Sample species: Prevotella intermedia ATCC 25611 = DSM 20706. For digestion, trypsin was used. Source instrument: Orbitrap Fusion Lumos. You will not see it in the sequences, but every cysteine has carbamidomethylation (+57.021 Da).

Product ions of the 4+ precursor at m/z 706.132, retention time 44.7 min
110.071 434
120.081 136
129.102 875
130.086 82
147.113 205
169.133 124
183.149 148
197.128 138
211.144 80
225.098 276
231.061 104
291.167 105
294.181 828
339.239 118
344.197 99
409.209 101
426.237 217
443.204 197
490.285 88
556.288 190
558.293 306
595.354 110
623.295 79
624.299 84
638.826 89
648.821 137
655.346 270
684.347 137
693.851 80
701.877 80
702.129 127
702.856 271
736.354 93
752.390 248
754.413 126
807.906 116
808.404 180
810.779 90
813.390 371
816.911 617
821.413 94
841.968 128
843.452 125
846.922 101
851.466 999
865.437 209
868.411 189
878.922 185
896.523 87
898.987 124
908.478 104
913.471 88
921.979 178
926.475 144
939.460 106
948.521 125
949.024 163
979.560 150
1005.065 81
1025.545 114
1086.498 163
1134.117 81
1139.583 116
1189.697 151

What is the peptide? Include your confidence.
HSAFLQEIVNHQVEPIKPVFVDFK
Confidence: near certain

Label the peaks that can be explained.
y7 = 851.47, y1-H2O = 129.10, y2 = 294.18, b14^2 = 816.91, H immonium = 110.07, b7 = 813.39, internal PVFVD = 558.29, b2 = 225.10, b12^2 = 702.86, y5 = 655.35, b13^2 = 752.39, y7^2 = 426.24, b15^2 = 865.44, y1 = 147.11, b4 = 443.20, b5 = 556.29, b14-NH3^2 = 808.40, b16^2 = 921.98, y16^2+i = 949.02, y10 = 1189.70, y8 = 979.56, internal PI-CO = 183.15, b8 = 926.48, internal PV = 197.13, b6 = 684.35, F immonium = 120.08, y14^2 = 841.97, precursor-NH3^4+i = 702.13, y6 = 754.41, b22^3 = 843.45, y16^2 = 948.52, internal PV-CO = 169.13, y15^2 = 898.99, internal PIK = 339.24, b14-H2O^2 = 807.91, b10 = 1139.58, b9 = 1025.55, y10^2 = 595.35, y3 = 409.21, internal PVF = 344.20, b11^2 = 638.83, y8^2 = 490.29, b16-NH3^2 = 913.47, y1-NH3 = 130.09, y17^2 = 1005.07, precursor-NH3^4 = 701.88, internal PI = 211.14, b12-H2O^2 = 693.85